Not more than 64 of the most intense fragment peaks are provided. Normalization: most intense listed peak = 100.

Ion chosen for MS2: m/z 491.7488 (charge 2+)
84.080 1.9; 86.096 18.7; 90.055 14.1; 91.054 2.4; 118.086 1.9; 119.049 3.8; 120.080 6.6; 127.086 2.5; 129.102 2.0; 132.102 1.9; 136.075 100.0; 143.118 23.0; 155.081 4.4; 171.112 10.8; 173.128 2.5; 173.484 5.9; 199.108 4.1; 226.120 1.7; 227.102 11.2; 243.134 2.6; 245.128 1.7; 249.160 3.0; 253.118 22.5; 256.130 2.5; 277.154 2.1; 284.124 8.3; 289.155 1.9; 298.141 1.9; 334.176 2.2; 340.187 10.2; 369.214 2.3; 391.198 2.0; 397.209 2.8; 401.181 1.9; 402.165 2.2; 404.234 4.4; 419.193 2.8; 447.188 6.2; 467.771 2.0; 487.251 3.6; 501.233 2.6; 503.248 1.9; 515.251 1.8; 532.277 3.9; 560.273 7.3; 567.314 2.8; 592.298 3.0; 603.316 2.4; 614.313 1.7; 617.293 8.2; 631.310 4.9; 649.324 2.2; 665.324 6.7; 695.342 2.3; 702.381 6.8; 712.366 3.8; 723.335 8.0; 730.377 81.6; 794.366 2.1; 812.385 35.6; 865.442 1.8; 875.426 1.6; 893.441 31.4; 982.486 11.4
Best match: AVYGPELYA
Reliability: 0.99
Molecular formula: C47H67N9O14
Calculated monoisotopic mass: 981.4807 Da
Error: +2.3 ppm
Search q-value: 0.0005
From protein: RNA binding protein fox-1 homolog 2 (RBFOX2, O43251)
Position in protein: 221-229
Order not shown by the fragments: A1-V2, P5-E6
Peak labels:
- immonium L/I, 86.10
- y1, 90.06
- int GP-CO, 127.09
- immonium Y, 136.08
- a2, 143.12
- int GP, 155.08
- b2, 171.11
- int PE-CO, 199.11
- int PE, 227.10
- int EL, 243.13
- int LY-CO, 249.16
- y2, 253.12
- int LY, 277.15
- int GPE, 284.12
- b3, 334.18
- int PEL, 340.19
- b4, 391.20
- int GPEL, 397.21
- int YGPE, 447.19
- int PELY, 503.25
- y5, 592.30
- b6, 617.29
- y6-H2O, 631.31
- y6, 649.32
- a7, 702.38
- b7-H2O, 712.37
- b7, 730.38
- y7-H2O, 794.37
- y7, 812.39
- a8, 865.44
- b8-H2O, 875.43
- b8, 893.44
- precursor, 982.49

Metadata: Derived from Homo sapiens. Sample conditions: run type: fraction series; strain: SK-N-MC expressing HLA-A*02:01; material: cells; health: Ewing sarcoma; treatment: untreated; extract: HLA class I peptides (bb7.2 immunoprecipitation); fraction: 9. The peptides were measured without protease digestion. Mass spectrometer used: Orbitrap Fusion.